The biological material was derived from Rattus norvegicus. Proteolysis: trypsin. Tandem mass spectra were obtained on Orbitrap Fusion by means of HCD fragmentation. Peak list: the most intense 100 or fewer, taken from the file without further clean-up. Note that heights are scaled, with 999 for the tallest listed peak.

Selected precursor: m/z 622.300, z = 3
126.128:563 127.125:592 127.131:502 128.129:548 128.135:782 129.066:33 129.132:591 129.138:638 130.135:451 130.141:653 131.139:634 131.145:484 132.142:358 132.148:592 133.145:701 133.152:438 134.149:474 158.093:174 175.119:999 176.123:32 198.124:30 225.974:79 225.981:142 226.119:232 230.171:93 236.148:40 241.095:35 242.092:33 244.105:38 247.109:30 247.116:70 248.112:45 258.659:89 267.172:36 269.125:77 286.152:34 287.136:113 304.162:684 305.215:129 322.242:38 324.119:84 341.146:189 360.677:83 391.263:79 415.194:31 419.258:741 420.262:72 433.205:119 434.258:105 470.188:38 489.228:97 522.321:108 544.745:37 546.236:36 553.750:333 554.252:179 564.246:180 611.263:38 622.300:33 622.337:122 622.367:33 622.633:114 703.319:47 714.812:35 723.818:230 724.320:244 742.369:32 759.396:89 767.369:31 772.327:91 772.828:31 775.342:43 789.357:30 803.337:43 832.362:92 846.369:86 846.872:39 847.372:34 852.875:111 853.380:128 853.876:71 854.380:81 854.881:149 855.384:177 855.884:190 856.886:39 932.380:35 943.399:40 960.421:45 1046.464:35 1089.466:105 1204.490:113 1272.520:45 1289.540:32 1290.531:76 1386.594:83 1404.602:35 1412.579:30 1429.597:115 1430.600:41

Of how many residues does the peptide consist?
Residue count: 12.

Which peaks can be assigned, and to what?
175.119 -> y1 +R, 304.162 -> y2 +E, 433.205 -> y3 +E, 564.246 -> y4 +M, 360.677 -> y5++ +R, 489.228 -> y7++ +QE, 553.750 -> y8++ +E, 611.263 -> y9++ +D, 723.818 -> y11++ +PQ, 419.258 -> b1 +[TMTpro]-N, 759.396 -> b4 +PQD, 158.093 -> y1-NH3, 286.152 -> y2-H2O, 287.136 -> y2-NH3, 415.194 -> y3-H2O, 546.236 -> y4-H2O, 703.319 -> y5-NH3, 832.362 -> y6-NH3, 960.421 -> y7-NH3, 1089.466 -> y8-NH3, 544.745 -> y8-H2O++, 1204.490 -> y9-NH3, 1429.597 -> y11-NH3, 714.812 -> y11-H2O++, 742.369 -> b4-NH3, 391.263 -> a1, 622.300 -> prec+++, 198.124 -> internal-PQ-CO, 226.119 -> internal-PQ, 341.146 -> internal-PQD, 470.188 -> internal-PQDE, 305.215 -> cleaved tag, 126.128 -> reporter ion, 127.125 -> reporter ion, 127.131 -> reporter ion, 128.129 -> reporter ion, 128.135 -> reporter ion, 129.132 -> reporter ion, 129.138 -> reporter ion, 130.135 -> reporter ion, 130.141 -> reporter ion, 131.139 -> reporter ion, 131.145 -> reporter ion, 132.142 -> reporter ion, 132.148 -> reporter ion, 133.145 -> reporter ion, 133.152 -> reporter ion, 134.149 -> reporter ion, 176.123 -> y1 isotope, 420.262 -> b1 isotope, 554.252 -> y8++ isotope, 724.320 -> y11++ isotope, 1430.600 -> y11-NH3 isotope

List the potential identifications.
[TMTpro]-NPQDEQERMEER (prob. 0.99)

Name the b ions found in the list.
b1 and b4.

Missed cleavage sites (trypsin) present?
1 left uncut: after R8.

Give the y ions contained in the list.
y1, y2, y3, y4, y5, y7, y8, y9 and y11.

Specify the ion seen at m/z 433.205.
What appears at m/z 433.205 is y3, namely the last 3 residues (EER), charge 1+.